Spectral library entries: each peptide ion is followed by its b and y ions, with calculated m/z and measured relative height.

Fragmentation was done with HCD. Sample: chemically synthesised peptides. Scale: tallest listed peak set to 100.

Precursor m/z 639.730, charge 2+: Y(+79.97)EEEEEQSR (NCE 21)
175.12	11	y1
262.15	33	y2
373.08	100	b2
390.21	25	y3
453.69	5	y7++
502.12	22	b3
518.21	6	y8++
519.25	42	y4
648.29	56	y5
760.21	20	b5
777.34	61	y6
889.25	13	b6
906.38	88	y7
1017.31	12	b7
1035.42	3	y8
1104.34	6	b8

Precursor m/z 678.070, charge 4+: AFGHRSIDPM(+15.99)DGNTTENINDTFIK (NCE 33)
147.11	32	y1
219.11	11	b2
260.20	19	y2
276.13	6	b3
407.27	14	y3
415.19	5	b11+++
442.72	36	b8++
491.25	7	b9++
505.89	6	b14+++
508.31	23	y4
564.77	16	b10++
569.29	7	b5
622.28	20	b11++
623.34	12	y5
650.79	16	b12++
656.33	6	b6
707.81	30	b13++
737.38	62	y6
758.34	7	b14++
769.41	15	b7
850.47	18	y7
873.38	8	b16++
884.44	100	b8
913.42	8	y16++
930.40	8	b17++
964.51	26	y8
1093.55	16	y9

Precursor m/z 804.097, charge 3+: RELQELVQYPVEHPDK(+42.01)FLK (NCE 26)
147.11	19	y1
385.21	17	b6++
434.75	21	b7++
463.76	23	y7++
498.78	11	b8++
577.37	7	y4
626.34	100	y10++
656.34	8	b5
707.87	28	y11++
769.42	43	b6
771.90	23	y12++
789.45	61	y6
811.42	23	b13++
868.49	29	b7
917.46	11	b15++
926.51	19	y7
996.55	69	b8
1055.55	21	y8
1076.05	31	b17++
1132.59	26	b18++
1154.62	9	y9
1159.61	47	b9
1251.67	82	y10
1414.74	9	y11
1484.77	10	b12

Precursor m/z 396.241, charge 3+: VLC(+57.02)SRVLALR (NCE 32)
175.12	19	y1
213.16	4	b2
288.20	2	y2
359.24	6	y3
407.77	11	y7++
472.32	8	y4
487.78	100	y8++
544.32	83	y9++
571.39	8	y5
616.32	3	b5

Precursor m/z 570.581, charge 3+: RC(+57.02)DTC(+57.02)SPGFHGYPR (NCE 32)
175.12	10	y1
272.17	14	y2
315.16	50	y5++
388.70	14	y6++
417.21	4	y7++
432.17	14	b3
435.24	8	y3
465.73	58	y8++
492.26	100	y4
509.25	7	y9++
533.21	18	b4
609.74	12	b10++
629.32	60	y5
638.25	10	b11++
639.79	4	y11++
693.24	18	b5
719.78	4	b12++
776.38	11	y6
780.28	51	b6
833.41	32	y7
930.46	36	y8
934.35	34	b8
1017.49	7	y9
1081.42	29	b9

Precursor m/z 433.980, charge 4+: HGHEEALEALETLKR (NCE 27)
166.58	5	b3++
175.12	18	y1
195.09	8	b2
208.65	3	y3++
231.10	21	b4++
259.18	26	y4++
295.62	74	b5++
303.21	18	y2
323.70	11	y5++
331.14	63	b6++
332.15	24	b3
358.22	5	y9+++
380.24	16	y6++
387.68	29	b7++
415.76	34	y7++
452.20	100	b8++
461.19	11	b4
480.28	55	y8++
487.72	95	b9++
517.35	74	y4
532.62	5	y14+++
536.82	39	y9++
544.26	5	b10++
572.34	37	y10++
590.23	13	b5
608.78	5	b11++
636.86	8	y11++
646.39	63	y5
661.27	42	b6
701.38	3	y12++
759.47	16	y6
774.35	8	b7
830.51	16	y7
903.40	5	b8
959.55	11	y8
974.43	16	b9

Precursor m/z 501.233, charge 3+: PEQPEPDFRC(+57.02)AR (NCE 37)
175.12	11	y1
227.10	41	b2
246.16	3	y2
281.65	2	y4++
355.18	100	y5++
406.19	9	y3
461.22	41	y7++
525.74	3	y8++
574.27	45	y9++
638.30	6	y10++
702.82	12	y11++
709.36	6	y5
921.44	4	y7
1147.53	2	y9

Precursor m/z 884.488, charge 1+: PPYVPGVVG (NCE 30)
195.11	5	b2
358.18	42	b3
428.25	40	y5
457.24	100	b4
527.32	7	y6
554.30	3	b5
611.32	7	b6
710.39	15	b7
787.43	2	y8
809.46	9	b8